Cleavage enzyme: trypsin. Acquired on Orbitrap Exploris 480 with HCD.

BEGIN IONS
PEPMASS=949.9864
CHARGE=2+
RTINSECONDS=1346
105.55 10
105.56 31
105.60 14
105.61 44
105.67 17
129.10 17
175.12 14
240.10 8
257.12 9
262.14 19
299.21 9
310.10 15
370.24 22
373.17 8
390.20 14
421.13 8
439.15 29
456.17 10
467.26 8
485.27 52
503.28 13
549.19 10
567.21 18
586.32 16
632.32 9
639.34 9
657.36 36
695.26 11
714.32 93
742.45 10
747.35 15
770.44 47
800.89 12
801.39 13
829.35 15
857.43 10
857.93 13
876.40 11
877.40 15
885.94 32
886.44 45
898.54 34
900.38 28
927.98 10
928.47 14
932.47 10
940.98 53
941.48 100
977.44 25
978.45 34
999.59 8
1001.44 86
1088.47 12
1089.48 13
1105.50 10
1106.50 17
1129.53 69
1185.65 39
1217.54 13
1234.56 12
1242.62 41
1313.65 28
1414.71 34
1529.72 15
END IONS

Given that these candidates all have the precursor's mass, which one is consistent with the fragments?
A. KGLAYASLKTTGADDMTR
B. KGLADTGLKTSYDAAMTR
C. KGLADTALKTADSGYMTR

C, i.e. KGLADTALKTADSGYMTR. Tally of matched b and y ions: 7 for A, 11 for B and 22 for C.

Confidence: 99%
Explained peaks:
- y(1), 175.12
- y(6), 714.32
- y(7), 829.35
- y(8), 900.38
- y(9), 1001.44
- y(10), 1129.53
- y(11), 1242.62
- y(12), 1313.65
- y(13), 1414.71
- y(14), 1529.72
- y(15)++, 800.89
- y(16)++, 857.43
- y(17)++, 885.94
- b(3), 299.21
- b(4), 370.24
- b(5), 485.27
- b(6), 586.32
- b(7), 657.36
- b(8), 770.44
- b(9), 898.54
- b(10), 999.59
- b(12), 1185.65
- b(5)-H2O, 467.26
- b(7)-H2O, 639.34
- a(8), 742.45
- p-H2O++, 940.98
- p-NH3++, 941.48
- y(15)++ isotope, 801.39
- y(16)++ isotope, 857.93
- y(17)++ isotope, 886.44